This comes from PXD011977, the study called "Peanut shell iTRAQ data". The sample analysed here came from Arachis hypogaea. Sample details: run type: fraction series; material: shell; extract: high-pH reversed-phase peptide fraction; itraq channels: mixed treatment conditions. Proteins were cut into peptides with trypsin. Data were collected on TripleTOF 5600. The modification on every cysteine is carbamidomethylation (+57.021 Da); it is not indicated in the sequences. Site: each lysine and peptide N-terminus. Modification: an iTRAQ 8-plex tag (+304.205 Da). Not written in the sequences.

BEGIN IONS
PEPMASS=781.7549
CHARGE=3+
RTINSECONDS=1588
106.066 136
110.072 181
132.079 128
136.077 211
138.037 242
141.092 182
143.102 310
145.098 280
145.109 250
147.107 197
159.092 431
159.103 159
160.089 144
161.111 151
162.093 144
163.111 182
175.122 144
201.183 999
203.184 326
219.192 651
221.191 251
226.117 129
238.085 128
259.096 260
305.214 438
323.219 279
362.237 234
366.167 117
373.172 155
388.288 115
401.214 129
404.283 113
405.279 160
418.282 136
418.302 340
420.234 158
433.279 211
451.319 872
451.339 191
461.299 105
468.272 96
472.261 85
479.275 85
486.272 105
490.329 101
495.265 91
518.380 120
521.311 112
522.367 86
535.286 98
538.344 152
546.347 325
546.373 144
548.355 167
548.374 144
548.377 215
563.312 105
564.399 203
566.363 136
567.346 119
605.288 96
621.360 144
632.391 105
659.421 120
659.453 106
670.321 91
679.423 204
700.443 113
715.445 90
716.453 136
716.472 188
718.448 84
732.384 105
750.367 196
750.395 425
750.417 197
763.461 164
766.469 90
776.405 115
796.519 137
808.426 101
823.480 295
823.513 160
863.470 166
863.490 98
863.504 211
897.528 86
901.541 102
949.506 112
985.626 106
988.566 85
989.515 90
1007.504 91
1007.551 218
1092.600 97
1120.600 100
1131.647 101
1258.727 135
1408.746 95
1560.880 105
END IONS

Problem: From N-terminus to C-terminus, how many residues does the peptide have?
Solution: 18 residues.

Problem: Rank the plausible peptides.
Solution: GSATEISGIDDGLGSIDK
Certainty: 0.99
Lower-ranked matches: n/a

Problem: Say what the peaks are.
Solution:
y1: 451.32
y3: 679.42
y4: 766.47
y5: 823.48
b1: 362.24
b4: 621.36
b5: 750.40
b6: 863.47
b8: 1007.55
b9: 1120.60
b5-H2O: 732.38
b8-H2O: 989.52
cleaved tag: 305.21

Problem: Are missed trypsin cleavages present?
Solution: None were missed.

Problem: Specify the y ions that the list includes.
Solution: y1, y3, y4 and y5.

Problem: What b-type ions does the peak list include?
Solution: b1, b4, b5, b6, b8 and b9.

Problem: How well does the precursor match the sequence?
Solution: That is an error of +0.1 ppm, since the calculated m/z is 781.7548.